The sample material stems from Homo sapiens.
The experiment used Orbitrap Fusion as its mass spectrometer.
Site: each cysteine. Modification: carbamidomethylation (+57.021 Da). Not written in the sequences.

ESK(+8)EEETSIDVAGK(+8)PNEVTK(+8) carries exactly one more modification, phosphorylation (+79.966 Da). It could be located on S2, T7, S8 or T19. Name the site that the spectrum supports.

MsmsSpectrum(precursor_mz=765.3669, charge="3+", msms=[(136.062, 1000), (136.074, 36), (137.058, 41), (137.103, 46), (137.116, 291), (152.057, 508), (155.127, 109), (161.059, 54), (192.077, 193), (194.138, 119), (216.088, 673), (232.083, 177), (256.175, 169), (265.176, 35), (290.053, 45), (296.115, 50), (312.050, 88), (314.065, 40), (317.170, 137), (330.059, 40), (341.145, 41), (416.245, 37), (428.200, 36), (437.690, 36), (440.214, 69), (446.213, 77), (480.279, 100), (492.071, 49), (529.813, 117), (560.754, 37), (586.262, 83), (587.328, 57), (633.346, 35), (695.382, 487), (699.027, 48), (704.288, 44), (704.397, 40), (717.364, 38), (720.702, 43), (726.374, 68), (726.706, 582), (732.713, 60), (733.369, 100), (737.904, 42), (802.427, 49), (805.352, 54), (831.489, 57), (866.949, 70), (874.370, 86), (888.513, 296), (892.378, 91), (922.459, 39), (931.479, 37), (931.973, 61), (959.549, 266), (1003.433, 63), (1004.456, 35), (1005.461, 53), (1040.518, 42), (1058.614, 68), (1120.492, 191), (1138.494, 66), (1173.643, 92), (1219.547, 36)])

The modification lies on S2, hence ES(ph)K(+8)EEETSIDVAGK(+8)PNEVTK(+8). The ions y14^2 at 737.904, y15^2 at 802.427 and y16^2 at 866.949 fit S2 and not T7. y14^2 at 737.904, y15^2 at 802.427 and y16^2 at 866.949 can be matched with the modification on S2, but not with it on S8. A fit to y6 at 695.382, y8 at 888.513 and y9 at 959.549 is obtained with S2 and not with T19.

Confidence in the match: 98%
Peak identities:
695.382	y6
888.513	y8
137.116	y1-H2O
959.549	y9
256.175	y2
529.813	y10^2
155.127	y1
480.279	y9^2
1173.643	y11
866.949	y16^2
440.214	internal PNEV
1058.614	y10
1138.494	b10-H3PO4
931.973	y17^2 M+1
732.713	precursor-H3PO4^3
831.489	y7
587.328	y11^2
802.427	y15^2
737.904	y14^2
341.145	internal PNE
922.459	y17-H2O^2
416.245	y7^2
931.479	y17^2
265.176	internal AGK(+8)